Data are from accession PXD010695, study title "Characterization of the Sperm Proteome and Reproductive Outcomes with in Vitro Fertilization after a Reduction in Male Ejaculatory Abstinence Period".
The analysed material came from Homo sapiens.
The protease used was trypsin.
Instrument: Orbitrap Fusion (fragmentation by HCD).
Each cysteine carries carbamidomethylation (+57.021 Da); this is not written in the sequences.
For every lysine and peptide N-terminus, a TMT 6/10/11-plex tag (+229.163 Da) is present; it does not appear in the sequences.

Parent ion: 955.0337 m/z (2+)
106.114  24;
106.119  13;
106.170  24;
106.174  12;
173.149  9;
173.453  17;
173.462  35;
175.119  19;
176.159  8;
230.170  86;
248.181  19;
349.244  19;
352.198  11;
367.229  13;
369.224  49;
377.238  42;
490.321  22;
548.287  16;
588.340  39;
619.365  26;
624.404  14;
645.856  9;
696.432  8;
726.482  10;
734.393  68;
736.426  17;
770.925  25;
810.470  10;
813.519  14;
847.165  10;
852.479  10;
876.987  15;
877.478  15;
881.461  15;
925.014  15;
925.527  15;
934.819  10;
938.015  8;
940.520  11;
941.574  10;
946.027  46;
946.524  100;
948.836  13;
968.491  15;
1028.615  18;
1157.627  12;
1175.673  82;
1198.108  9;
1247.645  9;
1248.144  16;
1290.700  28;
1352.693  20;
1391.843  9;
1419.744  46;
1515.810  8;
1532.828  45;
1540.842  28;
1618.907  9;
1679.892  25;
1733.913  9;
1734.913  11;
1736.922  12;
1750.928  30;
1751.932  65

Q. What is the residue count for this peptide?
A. 12 residues long.

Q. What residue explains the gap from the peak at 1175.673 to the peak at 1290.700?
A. The observed gap, 115.027, agrees with the residue mass of aspartate (D), 115.027.

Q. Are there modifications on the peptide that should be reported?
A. The answer is no.

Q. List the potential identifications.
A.
  FIEDFSQSKPPR, 0.99

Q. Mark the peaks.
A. y1 175.119, y3 369.224, y4 726.482, y5 813.519, y6 941.574, y7 1028.615, y8 1175.673, y8²⁺ 588.340, y9 1290.700, y9²⁺ 645.856, y10 1419.744, y11 1532.828, b1 377.238, b2 490.321, b3 619.365, b4 734.393, b5 881.461, b6 968.491, b9 1540.842, b9²⁺ 770.925, y3-NH3 352.198, y11-NH3 1515.810, a1 349.244, p-H2O²⁺ 946.027, p-NH3²⁺ 946.524, tag ion 230.170

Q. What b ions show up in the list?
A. b1, b2, b3, b4, b5, b6 and b9.

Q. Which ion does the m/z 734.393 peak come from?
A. m/z 734.393, ion b4, the first 4 residues (FIED), charge 1+.

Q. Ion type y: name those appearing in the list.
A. y1, y3, y4, y5, y6, y7, y8, y9, y10 and y11.